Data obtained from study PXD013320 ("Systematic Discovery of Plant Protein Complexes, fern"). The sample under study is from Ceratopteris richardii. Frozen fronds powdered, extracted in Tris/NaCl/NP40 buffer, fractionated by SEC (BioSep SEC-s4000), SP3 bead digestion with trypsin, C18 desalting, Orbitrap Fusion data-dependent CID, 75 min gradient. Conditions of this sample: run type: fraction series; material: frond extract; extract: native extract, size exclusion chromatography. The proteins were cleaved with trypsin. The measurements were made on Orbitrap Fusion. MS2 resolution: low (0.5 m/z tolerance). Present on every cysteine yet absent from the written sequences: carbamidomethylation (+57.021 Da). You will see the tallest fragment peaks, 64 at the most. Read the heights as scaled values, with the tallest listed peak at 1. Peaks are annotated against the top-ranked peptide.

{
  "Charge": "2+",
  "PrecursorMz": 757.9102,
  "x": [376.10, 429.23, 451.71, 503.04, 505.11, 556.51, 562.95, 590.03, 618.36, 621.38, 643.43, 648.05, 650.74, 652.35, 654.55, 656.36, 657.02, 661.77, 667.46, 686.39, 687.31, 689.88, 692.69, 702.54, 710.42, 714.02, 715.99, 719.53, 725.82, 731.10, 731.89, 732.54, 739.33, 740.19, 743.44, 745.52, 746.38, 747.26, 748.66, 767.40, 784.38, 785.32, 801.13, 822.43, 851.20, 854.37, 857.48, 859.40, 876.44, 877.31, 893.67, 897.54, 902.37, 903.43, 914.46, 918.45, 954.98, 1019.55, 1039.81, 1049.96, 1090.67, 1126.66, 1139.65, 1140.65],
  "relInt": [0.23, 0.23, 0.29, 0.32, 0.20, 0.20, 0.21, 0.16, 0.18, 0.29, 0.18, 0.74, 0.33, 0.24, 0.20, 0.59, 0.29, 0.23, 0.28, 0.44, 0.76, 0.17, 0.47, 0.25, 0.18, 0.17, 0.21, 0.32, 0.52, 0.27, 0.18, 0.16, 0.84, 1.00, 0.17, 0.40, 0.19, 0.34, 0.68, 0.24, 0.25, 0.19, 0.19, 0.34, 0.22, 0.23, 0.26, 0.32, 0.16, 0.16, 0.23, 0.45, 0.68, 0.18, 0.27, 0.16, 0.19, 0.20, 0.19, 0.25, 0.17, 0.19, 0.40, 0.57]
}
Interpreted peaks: [(376.10, "b3"), (505.11, "b4"), (618.36, "b5"), (656.36, "y6"), (748.66, "parent-H2O^2+"), (767.40, "y7-NH3"), (784.38, "y7"), (859.40, "b7"), (897.54, "y8"), (1126.66, "b10"), (1139.65, "y10")]
Ranking:
1. M(ox)EVELIQPVAIEK (prob. 99%)
Formula: C67H115N15O22S | Calculated monoisotopic mass: 1513.8062 Da | Backbone bonds with an ion: 6 of 12 | Protein: Elongation factor Tu (KP509_10G078000, A0A8T2TYX6) | Taxon: Ceratopteris richardii | Order taken from the database: M1-V3, P8-A10, I11-K13